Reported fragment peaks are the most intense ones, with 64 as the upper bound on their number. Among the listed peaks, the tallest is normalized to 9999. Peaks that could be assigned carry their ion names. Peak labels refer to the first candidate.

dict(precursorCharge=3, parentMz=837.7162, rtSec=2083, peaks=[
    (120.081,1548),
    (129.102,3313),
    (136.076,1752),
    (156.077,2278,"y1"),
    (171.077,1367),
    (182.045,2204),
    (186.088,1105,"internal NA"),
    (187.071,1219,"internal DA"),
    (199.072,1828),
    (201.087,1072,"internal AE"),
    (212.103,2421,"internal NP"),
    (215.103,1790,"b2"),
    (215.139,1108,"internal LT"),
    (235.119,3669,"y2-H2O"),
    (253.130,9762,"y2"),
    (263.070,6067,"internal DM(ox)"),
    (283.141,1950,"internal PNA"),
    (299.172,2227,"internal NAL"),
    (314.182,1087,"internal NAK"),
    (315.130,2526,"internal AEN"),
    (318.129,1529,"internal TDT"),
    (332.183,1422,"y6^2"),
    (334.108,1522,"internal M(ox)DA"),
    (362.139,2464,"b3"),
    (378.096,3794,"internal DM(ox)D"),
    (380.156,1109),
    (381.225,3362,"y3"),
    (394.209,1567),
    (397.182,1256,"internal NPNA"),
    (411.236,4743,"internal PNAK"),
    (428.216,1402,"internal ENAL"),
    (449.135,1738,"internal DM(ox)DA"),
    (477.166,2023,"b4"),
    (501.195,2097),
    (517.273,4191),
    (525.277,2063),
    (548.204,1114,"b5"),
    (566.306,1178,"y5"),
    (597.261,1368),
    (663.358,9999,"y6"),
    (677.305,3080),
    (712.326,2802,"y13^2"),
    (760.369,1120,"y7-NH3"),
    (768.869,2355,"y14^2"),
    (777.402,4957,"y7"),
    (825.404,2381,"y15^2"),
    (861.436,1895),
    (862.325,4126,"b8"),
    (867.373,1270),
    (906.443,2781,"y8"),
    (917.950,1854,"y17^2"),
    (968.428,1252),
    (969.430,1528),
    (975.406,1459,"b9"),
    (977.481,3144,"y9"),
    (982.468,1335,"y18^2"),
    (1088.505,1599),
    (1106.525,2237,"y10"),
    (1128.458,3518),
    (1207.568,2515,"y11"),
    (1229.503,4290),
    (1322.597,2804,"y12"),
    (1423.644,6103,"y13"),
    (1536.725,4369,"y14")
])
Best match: VDM(ox)DAENALLTDTEAENPNAKPH
How sure: 0.99
Formula: C103H163N29O42S | Mass error: +1.5 ppm | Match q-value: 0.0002

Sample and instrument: The sample under study is from Prevotella intermedia ATCC 25611 = DSM 20706. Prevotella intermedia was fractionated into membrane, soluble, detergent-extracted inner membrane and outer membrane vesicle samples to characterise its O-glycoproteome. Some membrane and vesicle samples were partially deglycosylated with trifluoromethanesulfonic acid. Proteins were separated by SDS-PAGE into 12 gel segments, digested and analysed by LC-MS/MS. Sample details: strain: ATCC 25611. Proteins were subjected to digestion with trypsin. Instrument of acquisition: Orbitrap Fusion Lumos.